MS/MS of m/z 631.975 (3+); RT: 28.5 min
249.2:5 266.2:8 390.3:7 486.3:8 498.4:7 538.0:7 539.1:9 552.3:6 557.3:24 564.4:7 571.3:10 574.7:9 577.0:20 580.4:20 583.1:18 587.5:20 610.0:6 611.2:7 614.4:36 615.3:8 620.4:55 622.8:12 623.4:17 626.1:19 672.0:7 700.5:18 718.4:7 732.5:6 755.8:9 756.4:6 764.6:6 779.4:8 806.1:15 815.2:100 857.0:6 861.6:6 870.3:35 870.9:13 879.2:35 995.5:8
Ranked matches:
#1 HQTQGPSYSESKRLEF [very high]
Modified residues: none
Explained intensity: 52%
Backbone bonds with an ion: 10 of 15
Source protein: Poliovirus receptor (PVR, P15151)
Protein positions: 79-94
Taxon: Homo sapiens
Order taken from the database: S7-Y8, S9-E10, S11-K12, R13-E15
Annotation: 249.2 = b2-NH3 | 266.2 = b2 | 498.4 = y8²⁺ | 552.3 = b5 | 564.4 = y4 | 577.0 = b15³⁺ | 614.4 = y10-H2O²⁺ | 623.4 = y10²⁺ | 626.1 = precursor-H2O³⁺ | 672.0 = y11²⁺ | 700.5 = y12²⁺ | 718.4 = b7-H2O | 764.6 = y13²⁺ | 779.4 = y6 | 806.1 = y14-H2O²⁺ | 815.2 = y14²⁺ | 879.2 = y15²⁺ | 995.5 = y8

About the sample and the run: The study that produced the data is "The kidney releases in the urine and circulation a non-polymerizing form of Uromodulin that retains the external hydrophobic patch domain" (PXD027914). The sample under study is from Homo sapiens. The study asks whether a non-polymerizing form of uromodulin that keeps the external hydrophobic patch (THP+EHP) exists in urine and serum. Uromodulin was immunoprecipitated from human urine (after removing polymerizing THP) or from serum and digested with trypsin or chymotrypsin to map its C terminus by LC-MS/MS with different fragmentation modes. Experimental condition: method: Orbitrap Fusion Lumos, chymotrypsin digest, CID. The digesting enzyme was chymotrypsin. Fragmented using CID. Low-resolution MS/MS; allow 0.5 m/z on fragment masses.